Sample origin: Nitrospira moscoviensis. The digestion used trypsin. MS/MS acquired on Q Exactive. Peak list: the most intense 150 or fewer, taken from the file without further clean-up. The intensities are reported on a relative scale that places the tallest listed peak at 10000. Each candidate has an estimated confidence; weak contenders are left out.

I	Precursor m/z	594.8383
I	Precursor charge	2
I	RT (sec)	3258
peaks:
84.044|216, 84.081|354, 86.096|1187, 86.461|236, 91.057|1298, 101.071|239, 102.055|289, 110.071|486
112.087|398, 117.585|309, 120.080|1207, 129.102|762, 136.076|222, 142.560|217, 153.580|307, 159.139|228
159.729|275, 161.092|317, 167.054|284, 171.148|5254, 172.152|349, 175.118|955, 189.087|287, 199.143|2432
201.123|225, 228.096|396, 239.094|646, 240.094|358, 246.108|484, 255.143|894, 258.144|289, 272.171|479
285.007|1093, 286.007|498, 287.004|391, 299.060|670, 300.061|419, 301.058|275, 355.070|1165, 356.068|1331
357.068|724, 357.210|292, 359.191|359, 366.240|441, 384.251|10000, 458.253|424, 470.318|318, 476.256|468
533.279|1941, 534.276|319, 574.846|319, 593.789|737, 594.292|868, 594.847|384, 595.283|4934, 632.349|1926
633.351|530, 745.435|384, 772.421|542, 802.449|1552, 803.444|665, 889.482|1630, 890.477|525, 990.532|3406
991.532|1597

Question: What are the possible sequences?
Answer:
#1 VVTSGLVGGFPR: 99%

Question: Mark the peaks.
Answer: 171.148 a2, 990.532 y10, 199.143 b2, 533.279 y5, 632.349 y6, 889.482 y9, 991.532 y10 iso1, 802.449 y8, 120.080 immonium F, 86.096 immonium L/I, 175.118 y1, 255.143 y2-NH3, 633.351 y6 iso1, 246.108 internal-TSG, 272.171 y2, 476.256 y4, 112.087 immonium R-NH3, 228.096 internal-TSG-H2O, 745.435 y7, 359.191 internal-TSGL, 172.152 a2 iso1, 161.092 internal-TS-CO, 357.210 internal-SGLV, 258.144 internal-SGL, 189.087 internal-TS, 201.123 internal-VT

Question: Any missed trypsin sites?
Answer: No missed sites.

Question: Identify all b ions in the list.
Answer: b2.